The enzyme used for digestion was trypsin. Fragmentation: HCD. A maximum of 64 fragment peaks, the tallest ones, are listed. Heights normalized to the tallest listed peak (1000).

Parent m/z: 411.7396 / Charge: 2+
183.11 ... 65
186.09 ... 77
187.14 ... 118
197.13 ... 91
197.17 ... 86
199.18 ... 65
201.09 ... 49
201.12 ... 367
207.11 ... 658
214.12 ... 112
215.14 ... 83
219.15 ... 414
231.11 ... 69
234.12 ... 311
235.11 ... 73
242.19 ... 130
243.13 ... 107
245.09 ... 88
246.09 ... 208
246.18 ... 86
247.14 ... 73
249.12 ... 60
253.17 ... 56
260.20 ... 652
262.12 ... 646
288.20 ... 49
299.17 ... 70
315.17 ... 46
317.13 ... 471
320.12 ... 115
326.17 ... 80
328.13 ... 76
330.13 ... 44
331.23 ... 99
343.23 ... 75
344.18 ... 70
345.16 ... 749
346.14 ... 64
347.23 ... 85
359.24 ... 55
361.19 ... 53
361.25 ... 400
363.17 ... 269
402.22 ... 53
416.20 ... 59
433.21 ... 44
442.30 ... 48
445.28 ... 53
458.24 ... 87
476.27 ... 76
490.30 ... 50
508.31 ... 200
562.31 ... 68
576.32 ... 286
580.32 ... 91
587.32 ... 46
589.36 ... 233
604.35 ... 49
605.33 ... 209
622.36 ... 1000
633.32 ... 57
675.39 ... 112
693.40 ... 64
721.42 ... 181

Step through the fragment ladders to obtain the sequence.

The neutral mass is 821.465 Da for the 2+ precursor at m/z 411.7396.

Series: y; read from: C-terminus; start: water plus a proton (19.018):
y2 260.20: +241.18 = a gap that fits K + L/I (order open)
y3 361.25: +101.05 = T
y4 508.31: +147.06 = F
y5 622.36: +114.05 = N
y6 721.42: +99.06 = V
Step from the last y ion to MH+: 101.05 = T

Reading the b ions from the N-terminus, with a proton (1.007) as the start:
b2 201.12: +200.11 = a gap that fits L/I + S, or T + V (order open)
b3 315.17: +114.05 = N

These steps get as far as TVNFT<gap 241.18>, leaving the gaps open.

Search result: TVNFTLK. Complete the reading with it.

- LK: calculated 241.179, observed 241.18
Calculated mass 821.465 Da; observed 821.465 Da.

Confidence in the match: confident
Interpreted peaks: 183.11 (b2-H2O) | 201.12 (b2) | 242.19 (y2-H2O) | 260.20 (y2) | 315.17 (b3) | 343.23 (y3-H2O) | 345.16 (NFT-H2O internal) | 361.19 (VNF internal) | 361.25 (y3) | 363.17 (NFT internal) | 490.30 (y4-H2O) | 508.31 (y4) | 604.35 (y5-H2O) | 605.33 (y5-NH3) | 622.36 (y5) | 721.42 (y6)